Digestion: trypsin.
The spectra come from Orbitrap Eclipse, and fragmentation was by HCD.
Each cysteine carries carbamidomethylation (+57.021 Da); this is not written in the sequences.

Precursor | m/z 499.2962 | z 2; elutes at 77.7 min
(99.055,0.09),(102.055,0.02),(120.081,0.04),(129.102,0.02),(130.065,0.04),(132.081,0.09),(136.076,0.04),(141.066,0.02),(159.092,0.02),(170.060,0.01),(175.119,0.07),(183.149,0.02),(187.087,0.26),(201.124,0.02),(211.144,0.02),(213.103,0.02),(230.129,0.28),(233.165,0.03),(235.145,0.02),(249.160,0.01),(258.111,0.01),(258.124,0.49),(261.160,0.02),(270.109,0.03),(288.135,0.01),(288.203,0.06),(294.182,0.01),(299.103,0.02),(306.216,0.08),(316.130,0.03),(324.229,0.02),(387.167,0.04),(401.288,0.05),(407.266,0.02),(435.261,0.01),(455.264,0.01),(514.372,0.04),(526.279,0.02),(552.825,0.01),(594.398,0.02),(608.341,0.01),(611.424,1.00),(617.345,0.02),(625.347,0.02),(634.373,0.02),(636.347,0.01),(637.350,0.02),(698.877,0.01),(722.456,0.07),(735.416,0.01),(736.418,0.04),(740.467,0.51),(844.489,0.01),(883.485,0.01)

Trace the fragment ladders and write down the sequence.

A neutral mass of 996.578 Da follows from the precursor at m/z 499.2962 with charge 2+.

Here is the y series, read from the C-terminus and starting from water plus a proton (19.018):
y1 175.119: +156.101 = R
y2 288.203: +113.084 = L/I
y3 401.288: +113.085 = L/I
y4 514.372: +113.084 = L/I
y5 611.424: +97.052 = P
y6 740.467: +129.043 = E
Last y ion to whole peptide (MH+): 257.12 = perhaps A + W, or E + K, or E + Q (order unknown)

b series read N-terminus first; origin at a proton (1.007):
b2 258.124: +257.117 = perhaps A + W, or E + Q (order unknown)
b3 387.167: +129.043 = E

Putting the steps together: [257.117 Da]EPLLLR. This is not a full sequence. Each L may be isoleucine.

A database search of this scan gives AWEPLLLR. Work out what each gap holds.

Gap 257.117 -> AW (257.116)
Peptide mass: 996.576 Da (calculated).

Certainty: secure
Fragment annotation:
- 102.06: imm(E)
- 159.09: imm(W)
- 175.12: y1
- 183.15: int(PL-CO)
- 211.14: int(PL)
- 230.13: a2
- 258.12: b2
- 288.14: int(WE-CO)
- 288.20: y2
- 306.22: y5²⁺
- 316.13: int(WE)
- 324.23: int(PLL)
- 387.17: b3
- 401.29: y3
- 455.26: y7-NH3²⁺
- 514.37: y4
- 594.40: y5-NH3
- 611.42: y5
- 722.46: y6-H2O
- 740.47: y6